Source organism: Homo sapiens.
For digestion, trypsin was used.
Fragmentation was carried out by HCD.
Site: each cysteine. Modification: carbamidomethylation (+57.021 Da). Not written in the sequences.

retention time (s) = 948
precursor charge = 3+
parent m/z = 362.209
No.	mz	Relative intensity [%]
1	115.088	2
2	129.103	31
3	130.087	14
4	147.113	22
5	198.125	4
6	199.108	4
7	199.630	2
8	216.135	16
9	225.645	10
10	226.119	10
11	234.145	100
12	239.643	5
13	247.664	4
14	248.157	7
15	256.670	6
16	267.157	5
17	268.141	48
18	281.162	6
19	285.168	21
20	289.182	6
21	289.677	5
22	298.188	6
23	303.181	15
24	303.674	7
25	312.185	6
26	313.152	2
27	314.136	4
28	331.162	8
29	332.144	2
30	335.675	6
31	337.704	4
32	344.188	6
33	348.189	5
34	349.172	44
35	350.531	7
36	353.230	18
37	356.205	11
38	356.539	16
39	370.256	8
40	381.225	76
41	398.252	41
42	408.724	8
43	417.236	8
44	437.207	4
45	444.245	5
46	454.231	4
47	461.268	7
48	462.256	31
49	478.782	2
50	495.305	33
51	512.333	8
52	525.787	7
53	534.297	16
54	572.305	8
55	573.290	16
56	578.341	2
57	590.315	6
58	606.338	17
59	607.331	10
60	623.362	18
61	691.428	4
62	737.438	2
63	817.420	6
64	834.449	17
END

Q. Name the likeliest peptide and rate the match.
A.
* QRLPQLN[Deamidated]SK 0.99

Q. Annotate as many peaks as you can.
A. 129.10: y1-H2O, 130.09: y1-NH3, 147.11: y1, 198.13: internal PQ-CO, 199.63: b3^2, 216.14: y2-H2O, 226.12: internal PQ, 234.15: y2, 239.64: b4-NH3^2, 248.16: b4^2, 267.16: b2-H2O, 268.14: b2-NH3, 285.17: b2, 303.18: b5-H2O^2, 303.67: b5-NH3^2, 312.19: b5^2, 331.16: y3-H2O, 332.14: y3-NH3, 335.68: y6-NH3^2, 344.19: y6^2, 349.17: y3, 356.21: precursor-H2O^3, 370.26: a3, 381.23: b3-NH3, 398.25: b3, 417.24: b7-H2O^2, 444.25: y4-H2O, 454.23: internal PQLN[Deamidated], 462.26: y4, 478.78: y8^2, 495.31: b4, 572.31: y5-H2O, 573.29: y5-NH3, 590.32: y5, 606.34: b5-NH3, 623.36: b5, 834.45: b7-NH3

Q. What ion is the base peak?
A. Ion y2 is the peak at m/z 234.145: the last 2 residues (SK), charge 1+.

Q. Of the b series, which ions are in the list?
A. b2, b3, b4 and b5.

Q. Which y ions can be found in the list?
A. y1, y2, y3, y4, y5, y6 and y8.

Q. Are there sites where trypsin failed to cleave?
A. Missed cleavage count: 1; located after R2.